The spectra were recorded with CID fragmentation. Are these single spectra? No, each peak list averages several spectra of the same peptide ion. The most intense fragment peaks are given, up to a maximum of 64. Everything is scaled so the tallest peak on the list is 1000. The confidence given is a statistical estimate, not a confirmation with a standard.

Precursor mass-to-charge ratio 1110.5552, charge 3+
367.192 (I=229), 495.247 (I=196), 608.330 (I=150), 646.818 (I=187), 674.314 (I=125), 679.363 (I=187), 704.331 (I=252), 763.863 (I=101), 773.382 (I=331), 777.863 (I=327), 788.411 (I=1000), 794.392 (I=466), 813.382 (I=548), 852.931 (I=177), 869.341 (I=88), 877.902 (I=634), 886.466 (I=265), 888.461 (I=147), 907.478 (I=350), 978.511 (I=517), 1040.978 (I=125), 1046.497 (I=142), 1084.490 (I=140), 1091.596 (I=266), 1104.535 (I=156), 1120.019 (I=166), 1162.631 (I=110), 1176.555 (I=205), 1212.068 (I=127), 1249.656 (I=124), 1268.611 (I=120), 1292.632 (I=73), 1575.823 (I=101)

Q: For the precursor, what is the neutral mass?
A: 3328.644 Da, i.e. (m/z − 1.00728) × 3.

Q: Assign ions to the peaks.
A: 367.192 is y3, 495.247 is y4, 608.330 is y5, 646.818 is b12(2+), 674.314 is b7, 679.363 is y6, 704.331 is b13(2+), 773.382 is b8, 777.863 is b14(2+), 788.411 is y15(2+), 794.392 is y7, 813.382 is b15(2+), 852.931 is y16(2+), 877.902 is b16(2+), 886.466 is b9, 907.478 is y8, 978.511 is y9, 1040.978 is b19(2+), 1046.497 is b10, 1084.490 is b20(2+), 1091.596 is y10, 1104.535 is precursor-18(3+), 1120.019 is b21(2+), 1162.631 is y11, 1176.555 is b22(2+), 1212.068 is b23(2+), 1249.656 is y12, 1268.611 is b24(2+), 1292.632 is b12, 1575.823 is y15

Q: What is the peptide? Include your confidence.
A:
- HPGGDPIVLC(cam)FVDFAEPTQSAIALDALQGYK (firm)

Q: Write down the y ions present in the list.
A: y3, y4, y5, y6, y7, y8, y9, y10, y11, y12, y15 and y16.

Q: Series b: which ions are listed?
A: b7, b8, b9, b10, b12, b13, b14, b15, b16, b19, b20, b21, b22, b23 and b24.

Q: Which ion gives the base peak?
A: The peak at m/z 788.411 comes from y15(2+), that is, the last 15 residues (PTQSAIALDALQGYK), charge 2+.